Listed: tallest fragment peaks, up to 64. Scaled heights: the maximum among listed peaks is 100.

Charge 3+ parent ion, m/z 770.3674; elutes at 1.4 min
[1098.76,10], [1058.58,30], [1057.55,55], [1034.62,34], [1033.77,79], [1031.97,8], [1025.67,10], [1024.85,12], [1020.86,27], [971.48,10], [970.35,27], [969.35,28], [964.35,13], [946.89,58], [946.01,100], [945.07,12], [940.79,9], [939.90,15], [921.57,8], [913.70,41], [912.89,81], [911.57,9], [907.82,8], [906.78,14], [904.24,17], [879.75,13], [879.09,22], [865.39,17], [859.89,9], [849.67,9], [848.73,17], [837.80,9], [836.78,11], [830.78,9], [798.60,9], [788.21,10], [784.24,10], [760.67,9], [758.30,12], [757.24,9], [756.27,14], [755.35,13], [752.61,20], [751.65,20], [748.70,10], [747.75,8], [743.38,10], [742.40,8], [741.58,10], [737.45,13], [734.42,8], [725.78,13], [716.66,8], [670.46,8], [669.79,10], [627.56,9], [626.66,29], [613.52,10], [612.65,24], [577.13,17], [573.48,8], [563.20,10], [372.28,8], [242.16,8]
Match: LEEIQ(deam)EC(cam)HLVSGDFDYLLK
Match confidence: fair
Precursor neutral mass: 2308.080 Da
Matched peaks:
m/z 912.89: y15(2+)
m/z 1033.77: y17(2+)
m/z 1057.55: y9
m/z 1058.58: y9 isotope
m/z 969.35: y16(2+) or b16(2+)
m/z 848.73: y14(2+)
m/z 756.27: b13(2+)
m/z 784.24: y13(2+)
m/z 743.38: b6
m/z 1098.76: y18(2+)
m/z 798.60: y6
m/z 372.28: b3
m/z 242.16: y2-H2O
m/z 670.46: b11(2+)

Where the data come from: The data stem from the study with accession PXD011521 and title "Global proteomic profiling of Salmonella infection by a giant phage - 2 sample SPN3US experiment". Protein digestion was performed with trypsin. The instrument used was LTQ Orbitrap Velos. MS2 resolution: low (0.5 m/z tolerance).